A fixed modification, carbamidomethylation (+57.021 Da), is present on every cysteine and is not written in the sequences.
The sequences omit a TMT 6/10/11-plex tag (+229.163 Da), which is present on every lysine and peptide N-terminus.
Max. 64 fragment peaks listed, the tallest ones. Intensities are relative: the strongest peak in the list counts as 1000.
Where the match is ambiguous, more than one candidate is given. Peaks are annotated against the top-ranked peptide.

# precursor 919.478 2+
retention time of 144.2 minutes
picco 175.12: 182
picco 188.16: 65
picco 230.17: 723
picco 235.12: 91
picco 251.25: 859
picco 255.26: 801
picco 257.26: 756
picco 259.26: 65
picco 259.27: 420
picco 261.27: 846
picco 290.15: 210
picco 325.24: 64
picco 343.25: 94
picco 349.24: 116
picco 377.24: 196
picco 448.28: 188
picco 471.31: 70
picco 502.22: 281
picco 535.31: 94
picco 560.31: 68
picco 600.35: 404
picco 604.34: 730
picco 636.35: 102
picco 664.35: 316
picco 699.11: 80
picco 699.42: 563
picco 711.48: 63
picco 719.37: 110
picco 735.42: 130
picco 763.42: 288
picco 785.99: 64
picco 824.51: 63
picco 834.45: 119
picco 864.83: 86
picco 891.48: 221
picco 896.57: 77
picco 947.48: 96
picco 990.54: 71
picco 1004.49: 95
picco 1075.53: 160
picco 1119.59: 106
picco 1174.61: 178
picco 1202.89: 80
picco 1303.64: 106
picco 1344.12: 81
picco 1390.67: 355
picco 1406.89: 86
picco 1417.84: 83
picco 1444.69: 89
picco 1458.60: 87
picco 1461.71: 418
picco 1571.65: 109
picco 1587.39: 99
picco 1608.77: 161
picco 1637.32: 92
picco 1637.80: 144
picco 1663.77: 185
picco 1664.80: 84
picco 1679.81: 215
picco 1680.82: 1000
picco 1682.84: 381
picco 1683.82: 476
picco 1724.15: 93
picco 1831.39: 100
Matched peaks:
175.12 → y1
230.17 → whole tag
349.24 → a1
377.24 → b1
448.28 → b2
535.31 → b3
604.34 → y6
636.35 → a4
664.35 → b4
719.37 → y7
735.42 → a5
763.42 → b5
834.45 → b6
891.48 → b7
947.48 → y9
990.54 → b8
1004.49 → y10
1075.53 → y11
1119.59 → b9
1174.61 → y12
1303.64 → y13
1390.67 → y14
1444.69 → y15-NH3
1461.71 → y15
Candidates:
1. FASEVAGVEDLGTTGR | 99%
Elemental formula: C76[13C]4H129N20[15N]O28; Monoisotopic mass: 1836.9420 Da; Bond coverage: 11 of 15; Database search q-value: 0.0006; Protein match: NADH-ubiquinone oxidoreductase 75 kDa subunit, mitochondrial (MGAL_10B061494, A0A8B6H6W6); Position in protein: 279-294; Observed mass: 1836.941 Da; Residues the ladder does not order: L11-G15

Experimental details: The sample material stems from Mytilus galloprovincialis. Sample conditions: run type: fraction series; material: gills; mixed conditions: control, solvent control (acetone) and TDCPP 10 µg/L at 7 and 28 days; extract: high pH reversed-phase peptide fraction; fraction: fraction 3. Protein digestion was performed with trypsin. Acquisition was done on LTQ Orbitrap Elite.